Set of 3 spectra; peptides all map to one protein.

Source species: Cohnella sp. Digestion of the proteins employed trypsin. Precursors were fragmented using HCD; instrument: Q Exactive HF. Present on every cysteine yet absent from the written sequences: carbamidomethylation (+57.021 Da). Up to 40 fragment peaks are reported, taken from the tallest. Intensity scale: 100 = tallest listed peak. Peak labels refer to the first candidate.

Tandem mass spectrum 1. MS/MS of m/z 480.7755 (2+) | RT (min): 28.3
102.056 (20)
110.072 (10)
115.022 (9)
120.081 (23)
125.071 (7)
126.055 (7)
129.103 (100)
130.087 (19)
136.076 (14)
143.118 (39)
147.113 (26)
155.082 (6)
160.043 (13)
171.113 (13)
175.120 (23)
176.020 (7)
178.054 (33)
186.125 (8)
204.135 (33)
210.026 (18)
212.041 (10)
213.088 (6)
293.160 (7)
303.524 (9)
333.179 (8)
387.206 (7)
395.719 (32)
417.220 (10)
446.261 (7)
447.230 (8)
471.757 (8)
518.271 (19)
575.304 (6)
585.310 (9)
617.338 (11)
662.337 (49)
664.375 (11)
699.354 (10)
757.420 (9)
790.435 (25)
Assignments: y1 +K at 147.113 | y2 +G at 204.135 | y3 +E at 333.179 | y4 +I at 446.261 | y5 +E at 575.304 | y6 +S at 662.337 | y7 +K at 790.435 | y7++ at 395.719 | b2 +GL at 171.113 | b7 at 757.420 | y1-H2O at 129.103 | y1-NH3 at 130.087 | y2-H2O at 186.125 | y7-NH3++ at 387.206 | a2 at 143.118 | immonium E at 102.056
Putative peptide: GLKSEIEGK, probability 99%

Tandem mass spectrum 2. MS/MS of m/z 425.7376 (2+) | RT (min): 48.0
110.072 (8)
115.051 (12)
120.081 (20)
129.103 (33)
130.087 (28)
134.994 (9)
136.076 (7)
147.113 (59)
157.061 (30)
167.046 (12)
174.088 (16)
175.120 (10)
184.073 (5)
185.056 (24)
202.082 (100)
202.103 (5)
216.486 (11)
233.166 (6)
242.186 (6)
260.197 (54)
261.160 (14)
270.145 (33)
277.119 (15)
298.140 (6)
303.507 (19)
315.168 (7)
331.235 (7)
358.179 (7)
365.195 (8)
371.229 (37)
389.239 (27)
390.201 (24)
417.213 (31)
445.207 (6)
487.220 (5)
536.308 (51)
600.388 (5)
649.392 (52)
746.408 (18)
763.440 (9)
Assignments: y1 +K at 147.113 | y2 +I at 260.197 | y3 +E at 389.239 | y4 +F at 536.308 | y5 +L at 649.392 | y6 +N at 763.440 | b2 +SN at 202.082 | b3 +L at 315.168 | y1-H2O at 129.103 | y1-NH3 at 130.087 | y2-H2O at 242.186 | y3-H2O at 371.229 | y6-NH3 at 746.408 | b2-H2O at 184.073 | b2-NH3 at 185.056 | b3-NH3 at 298.140 | b4-NH3 at 445.207 | a2 at 174.088 | LF-CO internal at 233.166 | LF internal at 261.160 | FE internal at 277.119 | LFE internal at 390.201 | immonium F at 120.081
Putative peptide: SNLFEIK, probability 99%

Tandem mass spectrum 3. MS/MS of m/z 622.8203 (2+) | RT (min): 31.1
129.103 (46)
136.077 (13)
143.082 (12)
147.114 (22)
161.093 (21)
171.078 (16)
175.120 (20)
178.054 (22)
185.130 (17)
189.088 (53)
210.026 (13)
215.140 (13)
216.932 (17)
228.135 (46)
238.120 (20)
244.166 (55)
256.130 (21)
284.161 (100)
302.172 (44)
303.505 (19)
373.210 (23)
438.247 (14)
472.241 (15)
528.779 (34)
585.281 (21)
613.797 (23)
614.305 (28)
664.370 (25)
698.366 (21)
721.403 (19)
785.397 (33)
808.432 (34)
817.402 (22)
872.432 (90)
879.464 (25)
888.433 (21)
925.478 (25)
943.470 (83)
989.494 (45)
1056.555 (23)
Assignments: y1 +K at 147.114 | y2 +P at 244.166 | y4 +GH at 438.247 | y5 +M(+15.99) at 585.281 | y6 +I at 698.366 | y7 +S at 785.397 | y8 +S at 872.432 | y9 +A at 943.470 | y9++ at 472.241 | y10 +L at 1056.555 | y10++ at 528.779 | b2 +ST at 189.088 | b3 +L at 302.172 | b4 +A at 373.210 | y1-H2O at 129.103 | y7-CH4SO at 721.403 | y8-CH4SO at 808.432 | b2-H2O at 171.078 | b3-H2O at 284.161 | a2 at 161.093 | prec-NH3++ at 614.305 | LA internal at 185.130 | TL internal at 215.140
Putative peptide: STLASSIM(+15.99)GHPK, probability 99%

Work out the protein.
Fe-S cluster assembly ATPase SufC (sufC, A0ABT6TFQ2, Cohnella hashimotonis).

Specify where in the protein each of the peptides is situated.
SNLFEIK (2-8), GLKSEIEGK (9-17), STLASSIMGHPK (44-55).

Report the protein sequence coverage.
They account for 28 of the protein's 259 residues (11%).